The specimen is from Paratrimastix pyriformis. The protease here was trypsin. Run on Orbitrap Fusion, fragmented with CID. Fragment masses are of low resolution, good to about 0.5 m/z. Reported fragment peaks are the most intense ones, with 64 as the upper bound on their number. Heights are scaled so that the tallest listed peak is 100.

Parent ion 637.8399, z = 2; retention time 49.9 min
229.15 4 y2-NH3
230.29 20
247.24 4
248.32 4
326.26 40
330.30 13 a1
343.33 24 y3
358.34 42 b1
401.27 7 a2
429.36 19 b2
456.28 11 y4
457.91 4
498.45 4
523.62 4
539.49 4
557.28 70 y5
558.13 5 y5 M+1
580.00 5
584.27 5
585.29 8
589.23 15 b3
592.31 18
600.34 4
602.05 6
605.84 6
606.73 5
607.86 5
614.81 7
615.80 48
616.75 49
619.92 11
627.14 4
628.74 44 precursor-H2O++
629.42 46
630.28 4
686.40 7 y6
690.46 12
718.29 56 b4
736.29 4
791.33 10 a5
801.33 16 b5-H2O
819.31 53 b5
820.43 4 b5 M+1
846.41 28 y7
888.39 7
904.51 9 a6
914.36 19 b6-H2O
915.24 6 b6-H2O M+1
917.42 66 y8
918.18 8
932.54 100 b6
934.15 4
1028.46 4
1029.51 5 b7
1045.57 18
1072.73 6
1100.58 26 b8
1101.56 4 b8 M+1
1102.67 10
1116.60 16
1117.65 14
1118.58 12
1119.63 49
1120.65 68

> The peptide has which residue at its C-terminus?
R = arginine.

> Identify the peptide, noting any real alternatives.
* [TMT6plex]-QAC[Carbamidomethyl]ETLPAR, 0.99

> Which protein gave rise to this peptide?
Narbonolide/10-deoxymethynolide synthase PikA1 (PAPYR_8948, A0ABQ8U9J5), residues 6362 to 6370.

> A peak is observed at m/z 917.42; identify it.
That's y8 at m/z 917.42, in other words the last 8 residues (ACETLPAR), charge 1+.

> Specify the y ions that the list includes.
y3, y4, y5, y6, y7 and y8.